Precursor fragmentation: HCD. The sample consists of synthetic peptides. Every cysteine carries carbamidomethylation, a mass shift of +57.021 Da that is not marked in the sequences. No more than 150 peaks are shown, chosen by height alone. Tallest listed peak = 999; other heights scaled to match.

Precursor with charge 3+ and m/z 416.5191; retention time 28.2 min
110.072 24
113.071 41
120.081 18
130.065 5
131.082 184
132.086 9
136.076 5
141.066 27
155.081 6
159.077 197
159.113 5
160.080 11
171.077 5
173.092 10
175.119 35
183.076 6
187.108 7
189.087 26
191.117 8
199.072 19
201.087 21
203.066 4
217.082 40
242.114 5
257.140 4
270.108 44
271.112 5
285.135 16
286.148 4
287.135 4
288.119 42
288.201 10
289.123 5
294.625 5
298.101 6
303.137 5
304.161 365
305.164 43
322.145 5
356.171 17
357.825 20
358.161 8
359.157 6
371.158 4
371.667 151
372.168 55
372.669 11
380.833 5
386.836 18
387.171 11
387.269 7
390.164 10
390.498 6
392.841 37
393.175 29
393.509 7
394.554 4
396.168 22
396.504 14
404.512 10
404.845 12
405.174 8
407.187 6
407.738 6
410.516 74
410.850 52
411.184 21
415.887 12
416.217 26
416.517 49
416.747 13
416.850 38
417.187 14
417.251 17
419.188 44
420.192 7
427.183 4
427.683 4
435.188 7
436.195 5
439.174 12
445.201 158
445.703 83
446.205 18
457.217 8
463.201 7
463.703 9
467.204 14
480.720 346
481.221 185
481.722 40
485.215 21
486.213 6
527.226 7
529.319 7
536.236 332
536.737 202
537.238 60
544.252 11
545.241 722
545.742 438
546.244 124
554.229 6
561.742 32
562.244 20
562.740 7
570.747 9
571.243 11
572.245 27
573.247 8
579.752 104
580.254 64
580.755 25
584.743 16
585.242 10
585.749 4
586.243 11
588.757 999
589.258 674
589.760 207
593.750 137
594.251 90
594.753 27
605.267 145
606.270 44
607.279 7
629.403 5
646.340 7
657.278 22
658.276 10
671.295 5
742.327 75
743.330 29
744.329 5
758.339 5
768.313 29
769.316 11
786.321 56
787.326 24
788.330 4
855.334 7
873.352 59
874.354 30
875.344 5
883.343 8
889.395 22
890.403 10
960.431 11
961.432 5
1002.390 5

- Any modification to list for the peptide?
  None.

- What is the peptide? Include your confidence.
  ASEAFHWDER
Certainty: high, 99%
Close rivals: none close

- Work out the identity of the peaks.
  110.072 Imm-H, 120.081 Imm-F, 131.082 a2, 132.086 a2 isotope, 141.066 b2-H2O, 159.077 b2, 160.080 b2 isotope, 173.092 internal EA-CO, 175.119 y1, 183.076 internal EA-H2O, 189.087 internal SE-CO, 199.072 internal SE-H2O, 201.087 internal EA, 217.082 internal SE, 257.140 internal FH-CO, 270.108 b3-H2O, 271.112 b3-H2O isotope, 285.135 internal FH, 286.148 y2-H2O, 287.135 y2-NH3, 288.119 b3, 289.123 b3 isotope, 294.625 y4-NH3++, 303.137 y4++, 304.161 y2, 305.164 y2 isotope, 322.145 b6++, 356.171 internal AFH, 359.157 b4, 371.667 y5++, 372.168 y5++ isotope, 372.669 y5++ 2nd isotope, 392.841 y9+++, 393.175 y9+++ isotope, 393.509 y9+++ 2nd isotope, 410.516 precursor-H2O+++, 410.850 precursor-H2O+++ isotope, 411.184 precursor-H2O+++ 2nd isotope, 416.517 precursor+++, 416.850 precursor+++ isotope, 417.187 precursor+++ 2nd isotope, 419.188 y3, 420.192 y3 isotope, 435.188 internal SEAF, 439.174 internal HWD, 445.201 y6++, 445.703 y6++ isotope, 446.205 y6++ 2nd isotope, 480.720 y7++, 481.221 y7++ isotope, 481.722 y7++ 2nd isotope, 485.215 internal EAFH, 536.236 y8-H2O++, 536.737 y8-H2O++ isotope, 537.238 y8-H2O++ 2nd isotope, 545.241 y8++, 545.742 y8++ isotope, 546.244 y8++ 2nd isotope, 579.752 y9-H2O++, 580.254 y9-H2O++ isotope, 580.755 y9-H2O++ 2nd isotope, 586.243 internal FHWD, 588.757 y9++, 589.258 y9++ isotope, 589.760 y9++ 2nd isotope, 605.267 y4, 606.270 y4 isotope, 742.327 y5, 743.330 y5 isotope, 744.329 y5 2nd isotope, 889.395 y6, 890.403 y6 isotope, 960.431 y7, 961.432 y7 isotope